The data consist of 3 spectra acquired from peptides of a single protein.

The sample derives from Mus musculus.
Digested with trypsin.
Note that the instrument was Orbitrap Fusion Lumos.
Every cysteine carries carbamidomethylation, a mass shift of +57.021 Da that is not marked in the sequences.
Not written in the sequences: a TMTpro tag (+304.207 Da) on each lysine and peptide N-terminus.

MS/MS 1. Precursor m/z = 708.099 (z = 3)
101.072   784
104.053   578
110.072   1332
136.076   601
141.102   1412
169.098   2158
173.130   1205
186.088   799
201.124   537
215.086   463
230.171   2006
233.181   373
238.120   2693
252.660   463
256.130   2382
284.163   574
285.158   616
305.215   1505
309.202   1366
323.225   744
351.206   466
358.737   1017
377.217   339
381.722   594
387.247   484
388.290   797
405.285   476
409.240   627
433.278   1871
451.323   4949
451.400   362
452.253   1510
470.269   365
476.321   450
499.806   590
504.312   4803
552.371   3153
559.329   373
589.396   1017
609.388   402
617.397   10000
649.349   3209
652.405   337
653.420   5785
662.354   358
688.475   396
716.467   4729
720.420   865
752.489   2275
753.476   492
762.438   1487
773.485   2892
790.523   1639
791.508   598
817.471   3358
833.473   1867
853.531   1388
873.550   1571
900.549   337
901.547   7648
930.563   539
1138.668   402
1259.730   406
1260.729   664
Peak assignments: [(451.32, "y1 +K"), (552.37, "y2 +T"), (653.42, "y3 +T"), (752.49, "y4 +V"), (853.53, "y5 +T"), (433.28, "b1 +Q"), (504.31, "b2 +A"), (617.40, "b3 +L"), (716.47, "b4 +V"), (773.49, "b5 +G"), (901.55, "b6 +Q"), (1138.67, "b9-H2O"), (405.29, "a1"), (476.32, "a2"), (688.48, "a4"), (873.55, "a6"), (141.10, "internal-PA-CO"), (169.10, "internal-PA"), (173.13, "internal-SL-CO"), (186.09, "internal-GQ"), (201.12, "internal-SL"), (238.12, "internal-PAS-H2O"), (256.13, "internal-PAS"), (285.16, "internal-VGQ"), (101.07, "Q immonium"), (305.22, "intact tag")]
Putative peptide: QALVGQPASLTVTTK (prob. 0.99)
Further peaks fit a co-eluting peptide: AASDIAMTELPPTHPIR, charge 3, m/z 708.72; its peaks: b4 649.35, y6 720.42, b5 762.44, y7 817.47, b6 833.47, y8 930.56

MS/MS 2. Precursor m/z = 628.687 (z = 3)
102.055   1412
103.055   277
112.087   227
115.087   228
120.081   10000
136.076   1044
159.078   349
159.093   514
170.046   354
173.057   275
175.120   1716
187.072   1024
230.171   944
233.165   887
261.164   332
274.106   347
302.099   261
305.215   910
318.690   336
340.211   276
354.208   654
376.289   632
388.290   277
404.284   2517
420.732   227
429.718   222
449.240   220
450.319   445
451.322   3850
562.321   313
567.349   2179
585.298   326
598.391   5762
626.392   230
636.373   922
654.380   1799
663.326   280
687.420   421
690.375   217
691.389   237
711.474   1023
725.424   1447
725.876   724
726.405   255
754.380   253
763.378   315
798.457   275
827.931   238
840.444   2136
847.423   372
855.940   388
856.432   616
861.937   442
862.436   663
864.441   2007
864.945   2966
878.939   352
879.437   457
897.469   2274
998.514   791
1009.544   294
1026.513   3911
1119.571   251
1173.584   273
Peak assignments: [(451.32, "y1 +K"), (598.39, "y2 +F"), (711.47, "y3 +L"), (404.28, "b1 +V"), (567.35, "b2 +Y"), (654.38, "b3 +S"), (725.42, "b4 +A"), (840.44, "b5 +D"), (897.47, "b6 +G"), (1026.51, "b7 +E"), (1173.58, "b8 +F"), (636.37, "b3-H2O"), (376.29, "a1"), (626.39, "a3"), (998.51, "a7"), (159.08, "internal-SA"), (173.06, "internal-DG"), (187.07, "internal-AD"), (274.11, "internal-SAD"), (302.10, "internal-DGE"), (102.06, "E immonium"), (120.08, "F immonium"), (136.08, "Y immonium"), (305.22, "intact tag")]
Putative peptide: VYSADGEFLFK (prob. 0.99)

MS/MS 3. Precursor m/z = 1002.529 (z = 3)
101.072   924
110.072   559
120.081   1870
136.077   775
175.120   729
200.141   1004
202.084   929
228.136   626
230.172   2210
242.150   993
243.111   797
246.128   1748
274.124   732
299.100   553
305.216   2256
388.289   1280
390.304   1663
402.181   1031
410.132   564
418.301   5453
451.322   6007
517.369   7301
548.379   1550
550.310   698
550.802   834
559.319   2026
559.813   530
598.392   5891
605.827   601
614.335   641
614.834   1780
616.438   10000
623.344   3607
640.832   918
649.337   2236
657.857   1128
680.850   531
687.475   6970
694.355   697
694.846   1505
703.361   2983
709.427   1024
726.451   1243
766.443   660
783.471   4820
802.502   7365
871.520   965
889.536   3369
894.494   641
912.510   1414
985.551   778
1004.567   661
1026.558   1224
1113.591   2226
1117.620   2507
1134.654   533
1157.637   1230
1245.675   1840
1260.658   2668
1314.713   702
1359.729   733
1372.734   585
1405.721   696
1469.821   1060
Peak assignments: [(451.32, "y1 +K"), (598.39, "y2 +F"), (726.45, "y3 +Q"), (783.47, "y4 +G"), (912.51, "y5 +E"), (1026.56, "y6 +N"), (1113.59, "y7 +S"), (1260.66, "y8 +F"), (1359.73, "y9 +V"), (418.30, "b1 +I"), (517.37, "b2 +V"), (616.44, "b3 +V"), (687.48, "b4 +A"), (802.50, "b5 +D"), (889.54, "b6 +S"), (1117.62, "b8 +NN"), (1245.68, "b9 +Q"), (1405.72, "b10 +C"), (709.43, "y3-NH3"), (766.44, "y4-NH3"), (871.52, "b6-H2O"), (390.30, "a1"), (200.14, "internal-QV-CO"), (202.08, "internal-SN"), (228.14, "internal-QV"), (242.15, "internal-IQ"), (243.11, "internal-NQ"), (246.13, "internal-CI-CO"), (274.12, "internal-CI"), (402.18, "internal-QCI"), (101.07, "Q immonium"), (120.08, "F immonium"), (305.22, "intact tag")]
Putative peptide: IVVADSNNQCIQVFSNEGQFK (prob. 0.99)

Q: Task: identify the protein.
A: Tripartite motif-containing protein 3 (Trim3, Q9R1R2).

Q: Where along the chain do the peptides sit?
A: QALVGQPASLTVTTK (334-348), IVVADSNNQCIQVFSNEGQFK (500-520), VYSADGEFLFK (648-658).

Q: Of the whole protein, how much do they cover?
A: Coverage: 47 of 744 residues, 6%.